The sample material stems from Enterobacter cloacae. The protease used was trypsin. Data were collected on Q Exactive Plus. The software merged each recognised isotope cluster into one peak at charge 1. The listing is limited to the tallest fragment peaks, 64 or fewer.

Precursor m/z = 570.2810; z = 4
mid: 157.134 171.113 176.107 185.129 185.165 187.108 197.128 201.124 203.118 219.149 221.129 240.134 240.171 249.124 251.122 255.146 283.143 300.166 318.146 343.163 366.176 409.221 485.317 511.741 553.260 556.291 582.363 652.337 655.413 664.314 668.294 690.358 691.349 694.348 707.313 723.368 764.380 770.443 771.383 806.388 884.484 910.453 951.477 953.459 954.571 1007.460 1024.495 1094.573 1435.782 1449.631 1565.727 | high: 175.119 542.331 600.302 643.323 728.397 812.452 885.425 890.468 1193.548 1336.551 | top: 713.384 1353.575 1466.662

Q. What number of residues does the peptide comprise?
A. 19 amino acid residues.

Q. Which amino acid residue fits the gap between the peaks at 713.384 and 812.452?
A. The gap is 99.068, which matches valine (V), residue mass 99.068.

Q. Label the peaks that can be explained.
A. 175.119 y1 +R, 409.221 y3 +FS, 556.291 y4 +F, 643.323 y5 +S, 771.383 y6 +Q, 885.425 y7 +N, 511.741 y8++ +H, 1193.548 y10 +GN, 1353.575 y11 +C[Carbamidomethyl], 1466.662 y12 +I, 1565.727 y13 +V, 600.302 b5, 713.384 b6 +L, 812.452 b7 +V, 1336.551 y11-NH3, 668.294 y11-H2O++, 1449.631 y12-NH3, 240.134 b2-H2O, 343.163 internal NID

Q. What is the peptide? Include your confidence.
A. KENIDLVIC[Carbamidomethyl]GNHNQSFFSR
Estimated confidence: very high